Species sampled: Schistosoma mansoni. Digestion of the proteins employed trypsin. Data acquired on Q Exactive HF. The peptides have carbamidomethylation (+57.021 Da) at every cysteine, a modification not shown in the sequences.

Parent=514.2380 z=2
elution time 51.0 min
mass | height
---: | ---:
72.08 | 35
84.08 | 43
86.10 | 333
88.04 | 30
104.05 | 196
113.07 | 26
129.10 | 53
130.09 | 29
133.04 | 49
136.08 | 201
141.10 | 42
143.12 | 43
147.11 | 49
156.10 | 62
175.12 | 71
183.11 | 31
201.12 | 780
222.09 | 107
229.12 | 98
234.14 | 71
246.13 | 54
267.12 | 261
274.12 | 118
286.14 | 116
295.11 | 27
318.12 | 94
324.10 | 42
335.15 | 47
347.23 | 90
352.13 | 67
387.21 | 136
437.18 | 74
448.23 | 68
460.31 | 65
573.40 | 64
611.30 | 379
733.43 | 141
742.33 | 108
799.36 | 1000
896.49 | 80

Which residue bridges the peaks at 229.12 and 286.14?
Observed difference: 57.02. Matching residue: glycine (G). Residue mass: 57.02.

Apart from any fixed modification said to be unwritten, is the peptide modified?
No, none.

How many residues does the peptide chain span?
8 residues long.

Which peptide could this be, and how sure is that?
  DIGMYICR (0.99)

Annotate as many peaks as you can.
immonium L/I: 86.10
a1: 88.04
immonium M: 104.05
immonium C(cam): 133.04
immonium Y: 136.08
y1: 175.12
a2: 201.12
b2: 229.12
internal IC-28: 246.13
internal IC: 274.12
b3: 286.14
y2-17: 318.12
y2: 335.15
internal GMY: 352.13
internal YIC: 437.18
y3: 448.23
y4: 611.30
y5: 742.33
y6: 799.36
Likely interfering peptide: MYCLILSK/2 at m/z 514.27, with y1 147.11, y2 234.14, b2 295.11, y3 347.23, y4 460.31, y5 573.40, y6 733.43, y7 896.49